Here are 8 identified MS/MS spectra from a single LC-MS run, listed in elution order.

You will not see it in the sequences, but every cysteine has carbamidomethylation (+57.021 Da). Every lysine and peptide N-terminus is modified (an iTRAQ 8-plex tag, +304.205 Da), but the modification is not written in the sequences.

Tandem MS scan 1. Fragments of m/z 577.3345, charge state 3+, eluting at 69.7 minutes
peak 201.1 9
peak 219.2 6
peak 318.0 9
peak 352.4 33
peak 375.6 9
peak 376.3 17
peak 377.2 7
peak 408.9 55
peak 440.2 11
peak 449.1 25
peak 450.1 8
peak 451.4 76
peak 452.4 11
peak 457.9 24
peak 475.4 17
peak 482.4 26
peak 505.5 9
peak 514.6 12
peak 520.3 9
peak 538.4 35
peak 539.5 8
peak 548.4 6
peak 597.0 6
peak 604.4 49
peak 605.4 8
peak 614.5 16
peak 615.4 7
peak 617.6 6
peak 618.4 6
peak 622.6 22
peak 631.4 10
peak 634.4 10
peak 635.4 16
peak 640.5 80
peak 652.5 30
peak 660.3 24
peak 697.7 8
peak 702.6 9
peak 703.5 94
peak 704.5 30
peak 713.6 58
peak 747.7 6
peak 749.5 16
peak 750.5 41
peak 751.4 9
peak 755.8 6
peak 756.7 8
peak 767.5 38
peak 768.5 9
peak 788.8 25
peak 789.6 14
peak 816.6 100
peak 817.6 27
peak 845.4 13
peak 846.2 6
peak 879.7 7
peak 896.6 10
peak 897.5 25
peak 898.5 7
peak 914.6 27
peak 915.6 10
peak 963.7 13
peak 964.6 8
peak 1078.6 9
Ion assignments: 451.4 (y1) | 538.4 (y2) | 652.5 (y3) | 767.5 (y4) | 914.6 (y5) | 457.9 (y5++) | 514.6 (y6++) | 376.3 (b1) | 475.4 (b2) | 604.4 (b3) | 703.5 (b4) | 352.4 (b4++) | 816.6 (b5) | 408.9 (b5++) | 963.7 (b6) | 482.4 (b6++) | 1078.6 (b7) | 597.0 (b8++) | 640.5 (b9++) | 634.4 (y3-H2O) | 635.4 (y3-NH3) | 750.5 (y4-NH3) | 897.5 (y5-NH3) | 505.5 (y6-H2O++) | 631.4 (b9-H2O++) | 452.4 (y1 M+1) | 539.5 (y2 M+1) | 605.4 (b3 M+1) | 704.5 (b4 M+1) | 751.4 (y4-NH3 M+1) | 768.5 (y4 M+1) | 817.6 (b5 M+1) | 898.5 (y5-NH3 M+1) | 915.6 (y5 M+1) | 964.6 (b6 M+1)
Best candidate: AVEVLFDNSK
P(correct): 99%
PTMs: only the fixed ones; Chemical formula: C64[13C]14H128N18[15N]2O23; Calculated monoisotopic mass: 1728.9872 Da; Intensity explained: 73%; Protein: Ribosomal L1 domain-containing protein 1 (Rsl1d1, A0A0G2JY68); Protein positions: 44-53; Neutral mass: 1728.982 Da; Residues whose order the peaks leave open: none

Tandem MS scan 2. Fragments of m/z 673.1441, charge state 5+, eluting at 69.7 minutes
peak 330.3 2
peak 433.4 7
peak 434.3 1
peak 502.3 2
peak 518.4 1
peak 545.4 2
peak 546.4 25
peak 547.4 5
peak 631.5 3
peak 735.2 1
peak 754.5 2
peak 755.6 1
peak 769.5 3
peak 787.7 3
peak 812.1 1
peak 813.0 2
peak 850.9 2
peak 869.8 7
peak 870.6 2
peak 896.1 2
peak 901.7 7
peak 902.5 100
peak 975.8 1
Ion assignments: 754.5 (y6) | 787.7 (y13++) | 869.8 (y22+++) | 433.4 (b1) | 546.4 (b2) | 631.5 (a3) | 434.3 (b1 M+1) | 547.4 (b2 M+1) | 755.6 (y6 M+1)
Best candidate: QLIPGDEFALREDGLFCRADHDVVER
P(correct): 90%
PTMs: only the fixed ones; Chemical formula: C139[13C]7H229N42[15N]O46S; Calculated monoisotopic mass: 3360.6828 Da; Intensity explained: 30%; Protein: Insulin gene enhancer protein ISL-1 (Isl1, P61374); Protein positions: 113-138; Neutral mass: 3360.684 Da; Residues whose order the peaks leave open: I3-P4, G5-D13, G14-D20, H21-R26

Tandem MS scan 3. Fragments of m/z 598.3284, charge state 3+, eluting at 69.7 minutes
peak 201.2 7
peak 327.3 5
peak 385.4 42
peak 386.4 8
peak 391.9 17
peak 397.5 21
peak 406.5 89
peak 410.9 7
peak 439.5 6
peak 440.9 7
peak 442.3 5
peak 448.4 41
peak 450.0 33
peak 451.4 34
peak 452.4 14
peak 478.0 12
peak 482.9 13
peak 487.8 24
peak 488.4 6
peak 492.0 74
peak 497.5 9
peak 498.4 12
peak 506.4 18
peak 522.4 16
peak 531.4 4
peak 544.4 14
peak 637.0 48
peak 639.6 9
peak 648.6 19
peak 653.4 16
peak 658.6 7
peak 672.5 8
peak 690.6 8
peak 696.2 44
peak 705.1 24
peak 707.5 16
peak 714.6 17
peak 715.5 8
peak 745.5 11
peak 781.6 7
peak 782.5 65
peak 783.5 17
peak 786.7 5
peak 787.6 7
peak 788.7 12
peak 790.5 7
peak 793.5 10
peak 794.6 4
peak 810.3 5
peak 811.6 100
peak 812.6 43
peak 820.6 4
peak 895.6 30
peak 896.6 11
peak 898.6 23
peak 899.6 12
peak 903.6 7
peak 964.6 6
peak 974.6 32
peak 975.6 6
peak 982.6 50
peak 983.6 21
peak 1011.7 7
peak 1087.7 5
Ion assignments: 385.4 (y3) | 498.4 (y4) | 714.6 (y6) | 811.6 (y7) | 406.5 (y7++) | 898.6 (y8) | 450.0 (y8++) | 1011.7 (y9) | 653.4 (b3) | 782.5 (b4) | 391.9 (b4++) | 895.6 (b5) | 448.4 (b5++) | 982.6 (b6) | 492.0 (b6++) | 648.6 (b9++) | 705.1 (b10++) | 810.3 (b12++) | 793.5 (y7-H2O) | 397.5 (y7-H2O++) | 440.9 (y8-H2O++) | 497.5 (y9-H2O++) | 488.4 (b2-H2O) | 964.6 (b6-H2O) | 482.9 (b6-H2O++) | 531.4 (b7-H2O++) | 639.6 (b9-H2O++) | 696.2 (b10-H2O++) | 506.4 (b2 or y9++) | 386.4 (y3 M+1) | 715.5 (y6 M+1) | 783.5 (b4 M+1) | 794.6 (y7-H2O M+1) | 812.6 (y7 M+1) | 896.6 (b5 M+1) | 899.6 (y8 M+1) | 983.6 (b6 M+1)
Best candidate: SNFELSPDTLPLR
P(correct): 99%
PTMs: only the fixed ones; Chemical formula: C73[13C]7H129N20[15N]O25; Calculated monoisotopic mass: 1791.9674 Da; Intensity explained: 74%; Protein: [histone-H3]-N(6),N(6)-dimethyl-L-lysine(4) FAD-dependent demethylase (Kdm1b, D3ZP89); Protein positions: 12-24; Neutral mass: 1791.963 Da; Residues whose order the peaks leave open: S1-F3, D8-T9, P11-L12

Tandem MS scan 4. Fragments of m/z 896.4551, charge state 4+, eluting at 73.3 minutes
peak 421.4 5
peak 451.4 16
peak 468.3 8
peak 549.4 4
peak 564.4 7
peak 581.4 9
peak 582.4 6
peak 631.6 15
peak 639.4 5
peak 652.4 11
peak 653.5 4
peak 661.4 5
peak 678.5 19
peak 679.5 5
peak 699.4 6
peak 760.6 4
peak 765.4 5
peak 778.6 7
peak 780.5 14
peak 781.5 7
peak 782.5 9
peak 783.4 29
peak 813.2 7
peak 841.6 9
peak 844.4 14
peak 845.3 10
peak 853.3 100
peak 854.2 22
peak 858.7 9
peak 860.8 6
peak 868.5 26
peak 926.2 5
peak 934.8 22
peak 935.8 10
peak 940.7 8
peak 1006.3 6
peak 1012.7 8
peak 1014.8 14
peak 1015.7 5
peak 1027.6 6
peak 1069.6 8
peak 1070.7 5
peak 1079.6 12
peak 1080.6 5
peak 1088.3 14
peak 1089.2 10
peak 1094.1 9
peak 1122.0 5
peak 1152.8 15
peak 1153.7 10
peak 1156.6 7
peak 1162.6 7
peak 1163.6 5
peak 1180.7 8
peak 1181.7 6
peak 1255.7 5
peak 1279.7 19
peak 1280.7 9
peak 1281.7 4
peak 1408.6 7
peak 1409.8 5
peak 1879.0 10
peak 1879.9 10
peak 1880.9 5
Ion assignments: 451.4 (y1) | 564.4 (y2) | 678.5 (y3) | 841.6 (y4) | 421.4 (y4++) | 1012.7 (y6) | 1069.6 (y7) | 1156.6 (y8) | 699.4 (y10++) | 853.3 (y13++) | 934.8 (y14++) | 1014.8 (y15++) | 1088.3 (y16++) | 1152.8 (y17++) | 468.3 (b1) | 581.4 (b2) | 652.4 (b3) | 780.5 (b5) | 1180.7 (b9) | 1279.7 (b10) | 1408.6 (b11) | 858.7 (b13++) | 1879.0 (b14) | 661.4 (y3-NH3) | 1162.6 (b9-H2O) | 653.5 (b3 M+1) | 679.5 (y3 M+1) | 781.5 (b5 M+1) | 1070.7 (y7 M+1) | 1163.6 (b9-H2O M+1) | 1181.7 (b9 M+1) | 1280.7 (b10 M+1) | 1409.8 (b11 M+1) | 1879.9 (b14 M+1)
Best candidate: YLAGADPSTVEM[+15.9949]CYPPIIQSGGNYNLK
P(correct): 99%
PTMs: oxidation on M12; Chemical formula: C145[13C]14H248N38[15N]2O49S2; Calculated monoisotopic mass: 3581.7996 Da; Intensity explained: 60%; Protein: FACT complex subunit (Supt16h, D4A4J0); Protein positions: 230-256; Neutral mass: 3581.791 Da; Residues whose order the peaks leave open: G4-A5, D6-T9, P15-I17, I18-Q19, G22-N23

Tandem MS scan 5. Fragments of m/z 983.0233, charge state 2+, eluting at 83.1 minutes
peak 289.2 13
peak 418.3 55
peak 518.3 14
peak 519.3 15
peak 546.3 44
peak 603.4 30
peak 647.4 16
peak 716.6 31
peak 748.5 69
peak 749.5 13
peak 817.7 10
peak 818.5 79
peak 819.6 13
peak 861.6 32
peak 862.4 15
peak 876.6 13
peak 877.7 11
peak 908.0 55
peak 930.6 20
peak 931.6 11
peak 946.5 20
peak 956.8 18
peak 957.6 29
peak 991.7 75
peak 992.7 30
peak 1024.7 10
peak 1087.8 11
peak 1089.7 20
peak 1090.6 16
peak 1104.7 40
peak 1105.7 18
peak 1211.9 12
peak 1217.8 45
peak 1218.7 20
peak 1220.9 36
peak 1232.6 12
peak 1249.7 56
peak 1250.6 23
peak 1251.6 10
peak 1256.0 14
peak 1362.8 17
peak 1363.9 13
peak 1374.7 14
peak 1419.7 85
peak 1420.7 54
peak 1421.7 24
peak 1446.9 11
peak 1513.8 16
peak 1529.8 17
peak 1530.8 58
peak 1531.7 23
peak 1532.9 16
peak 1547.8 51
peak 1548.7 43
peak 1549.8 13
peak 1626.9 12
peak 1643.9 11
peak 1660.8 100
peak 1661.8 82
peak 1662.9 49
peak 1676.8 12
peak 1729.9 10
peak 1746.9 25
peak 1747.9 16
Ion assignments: 289.2 (y2) | 519.3 (y4) | 647.4 (y5) | 748.5 (y6) | 861.6 (y7) | 1089.7 (y9) | 1249.7 (y10) | 1362.8 (y11) | 1419.7 (y12) | 1547.8 (y13) | 546.3 (b2) | 603.4 (b3) | 716.6 (b4) | 876.6 (b5) | 991.7 (b6) | 1104.7 (b7) | 1217.8 (b8) | 1446.9 (b10) | 957.6 (y8-NH3) | 1232.6 (y10-NH3) | 1529.8 (y13-H2O) | 518.3 (a2) | 418.3 (b1 or y3) | 749.5 (y6 M+1) | 862.4 (y7 M+1) | 992.7 (b6 M+1) | 1090.6 (y9 M+1) | 1105.7 (b7 M+1) | 1218.7 (b8 M+1) | 1250.6 (y10 M+1) | 1363.9 (y11 M+1) | 1420.7 (y12 M+1) | 1548.7 (y13 M+1)
Best candidate: LQGLCDLLTQTENR
P(correct): 99%
PTMs: only the fixed ones; Chemical formula: C75[13C]7H141N24[15N]O28S; Calculated monoisotopic mass: 1964.0304 Da; Intensity explained: 56%; Protein: Dystonin (Dst, A0A8I5ZQD4); Protein positions: 3737-3750; Neutral mass: 1964.032 Da; Residues whose order the peaks leave open: T11-E12, N13-R14

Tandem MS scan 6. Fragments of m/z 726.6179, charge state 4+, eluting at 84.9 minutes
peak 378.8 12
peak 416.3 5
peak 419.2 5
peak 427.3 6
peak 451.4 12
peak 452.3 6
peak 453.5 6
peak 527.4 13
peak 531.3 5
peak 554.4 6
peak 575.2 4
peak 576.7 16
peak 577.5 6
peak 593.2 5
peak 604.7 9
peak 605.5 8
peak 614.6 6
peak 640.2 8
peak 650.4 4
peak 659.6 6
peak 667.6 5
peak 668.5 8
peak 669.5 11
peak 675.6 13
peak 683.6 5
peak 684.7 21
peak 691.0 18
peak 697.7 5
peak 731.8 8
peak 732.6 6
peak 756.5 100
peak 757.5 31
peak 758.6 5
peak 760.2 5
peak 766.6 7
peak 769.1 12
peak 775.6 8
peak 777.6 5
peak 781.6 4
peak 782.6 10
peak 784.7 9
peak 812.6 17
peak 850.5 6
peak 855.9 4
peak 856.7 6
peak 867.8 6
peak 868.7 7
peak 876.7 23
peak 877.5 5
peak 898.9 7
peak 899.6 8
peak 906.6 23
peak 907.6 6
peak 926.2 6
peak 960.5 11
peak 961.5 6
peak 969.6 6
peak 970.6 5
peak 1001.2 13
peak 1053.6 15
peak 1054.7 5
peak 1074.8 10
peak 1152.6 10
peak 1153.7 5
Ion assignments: 416.3 (y3) | 531.3 (y4) | 756.5 (y6) | 378.8 (y6++) | 960.5 (y8) | 769.1 (y13++) | 812.6 (y14++) | 876.7 (y15++) | 926.2 (y16++) | 419.2 (b1) | 777.6 (b5) | 906.6 (b6) | 1053.6 (b7) | 527.4 (b7++) | 1152.6 (b8) | 784.7 (b12++) | 1001.2 (b16++) | 1074.8 (b17++) | 757.5 (y6 M+1) | 907.6 (b6 M+1) | 961.5 (y8 M+1) | 1054.7 (b7 M+1) | 1153.7 (b8 M+1)
Best candidate: NSSLAEFVQSLSQTM[+15.9949]GFPQDQIR
P(correct): 99%
PTMs: oxidation on M15; Chemical formula: C118[13C]7H199N34[15N]O42S; Calculated monoisotopic mass: 2902.4438 Da; Intensity explained: 53%; Protein: Ubiquitin carboxyl-terminal hydrolase 7 (Usp7, Q4VSI4); Protein positions: 600-622; Neutral mass: 2902.442 Da; Residues whose order the peaks leave open: S2-A5, L11-S12, Q13-M15, P18-Q19, Q21-R23

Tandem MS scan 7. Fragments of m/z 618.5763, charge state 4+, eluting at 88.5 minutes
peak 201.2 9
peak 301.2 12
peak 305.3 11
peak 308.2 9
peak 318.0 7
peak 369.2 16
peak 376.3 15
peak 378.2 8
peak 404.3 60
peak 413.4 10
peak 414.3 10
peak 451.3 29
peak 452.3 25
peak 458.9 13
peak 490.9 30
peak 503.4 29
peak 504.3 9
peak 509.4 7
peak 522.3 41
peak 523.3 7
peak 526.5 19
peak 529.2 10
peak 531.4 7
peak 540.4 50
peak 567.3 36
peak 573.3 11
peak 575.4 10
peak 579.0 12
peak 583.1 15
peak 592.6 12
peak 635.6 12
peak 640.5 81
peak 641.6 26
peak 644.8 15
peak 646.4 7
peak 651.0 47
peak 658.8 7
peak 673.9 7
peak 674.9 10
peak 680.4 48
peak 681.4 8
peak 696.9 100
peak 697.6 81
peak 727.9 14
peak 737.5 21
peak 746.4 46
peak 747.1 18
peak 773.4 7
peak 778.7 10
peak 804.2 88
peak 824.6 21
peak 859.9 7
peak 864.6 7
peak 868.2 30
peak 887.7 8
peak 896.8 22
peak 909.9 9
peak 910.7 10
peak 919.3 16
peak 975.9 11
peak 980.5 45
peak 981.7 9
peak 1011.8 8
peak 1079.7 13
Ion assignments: 451.3 (y3) | 522.3 (y4) | 509.4 (y9++) | 583.1 (y10++) | 640.5 (y11++) | 696.9 (y12++) | 746.4 (y13++) | 804.2 (y14++) | 868.2 (y15++) | 579.0 (y15+++) | 896.8 (y16++) | 567.3 (b2) | 680.4 (b3) | 737.5 (b4) | 980.5 (b6) | 490.9 (b6++) | 1079.7 (b7) | 540.4 (b7++) | 727.9 (b10++) | 778.7 (b11++) | 919.3 (b14++) | 458.9 (y8++ or y12-H2O+++) | 523.3 (y4 M+1) | 681.4 (b3 M+1) | 981.7 (b6 M+1)
Best candidate: FDLGQDVIDFTGHSLALYR
P(correct): 99%
PTMs: only the fixed ones; Chemical formula: C106[13C]7H171N28[15N]O33; Calculated monoisotopic mass: 2470.2799 Da; Intensity explained: 56%; Protein: Rab GDP dissociation inhibitor beta (Gdi2, P50399); Protein positions: 175-193; Neutral mass: 2470.276 Da; Residues whose order the peaks leave open: F1-D2, G12-S14, L17-R19

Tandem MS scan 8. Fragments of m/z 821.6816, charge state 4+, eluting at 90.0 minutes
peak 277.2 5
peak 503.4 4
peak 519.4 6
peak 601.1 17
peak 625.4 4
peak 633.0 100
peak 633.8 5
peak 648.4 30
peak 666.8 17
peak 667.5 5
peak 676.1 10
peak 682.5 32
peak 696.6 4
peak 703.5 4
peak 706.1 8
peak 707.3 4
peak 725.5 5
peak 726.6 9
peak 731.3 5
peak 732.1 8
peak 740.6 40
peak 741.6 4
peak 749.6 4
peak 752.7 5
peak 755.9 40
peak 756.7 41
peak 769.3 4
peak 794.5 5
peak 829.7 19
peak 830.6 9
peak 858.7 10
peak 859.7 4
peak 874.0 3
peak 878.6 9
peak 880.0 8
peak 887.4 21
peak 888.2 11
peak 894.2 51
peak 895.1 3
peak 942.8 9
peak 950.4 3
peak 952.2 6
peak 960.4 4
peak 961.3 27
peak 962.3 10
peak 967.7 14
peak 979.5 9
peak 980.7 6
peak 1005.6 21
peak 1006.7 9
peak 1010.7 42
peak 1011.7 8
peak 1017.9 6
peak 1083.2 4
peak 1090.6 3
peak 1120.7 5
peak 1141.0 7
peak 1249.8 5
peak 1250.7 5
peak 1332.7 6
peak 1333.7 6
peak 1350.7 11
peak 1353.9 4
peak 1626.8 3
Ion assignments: 633.0 (y8++) | 682.5 (y9++) | 755.9 (y10++) | 829.7 (y11++) | 894.2 (y12++) | 967.7 (y13++) | 960.4 (y21+++) | 519.4 (b2) | 648.4 (b3) | 858.7 (b5) | 1005.6 (b6) | 1120.7 (b7) | 1249.8 (b8) | 1350.7 (b9) | 676.1 (b9++) | 1626.8 (b11) | 887.4 (b12++) | 961.3 (b13++) | 1010.7 (b14++) | 1332.7 (b9-H2O) | 878.6 (b12-H2O++) | 952.2 (b13-H2O++) | 859.7 (b5 M+1) | 1006.7 (b6 M+1) | 1333.7 (b9-H2O M+1)
Best candidate: TLEPLFDETFEFFVPM[+15.9949]GEVQKR
P(correct): 99%
PTMs: oxidation on M16; Chemical formula: C138[13C]14H231N33[15N]2O43S; Calculated monoisotopic mass: 3282.7096 Da; Intensity explained: 61%; Protein: Extended synaptotagmin-3 (Esyt3, D3ZC04); Protein positions: 819-840; Neutral mass: 3282.697 Da; Residues whose order the peaks leave open: P4-L5, P15-R22

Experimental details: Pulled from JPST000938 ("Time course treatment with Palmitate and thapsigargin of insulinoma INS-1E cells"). Organism(s): Rattus rattus. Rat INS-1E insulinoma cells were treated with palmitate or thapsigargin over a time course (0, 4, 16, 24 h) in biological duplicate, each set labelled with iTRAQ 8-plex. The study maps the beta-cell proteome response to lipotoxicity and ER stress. Proteins were cut into peptides with trypsin. Fragmentation was carried out by CID, with LTQ Orbitrap Velos as the instrument. Fragment tolerance: 0.5 m/z.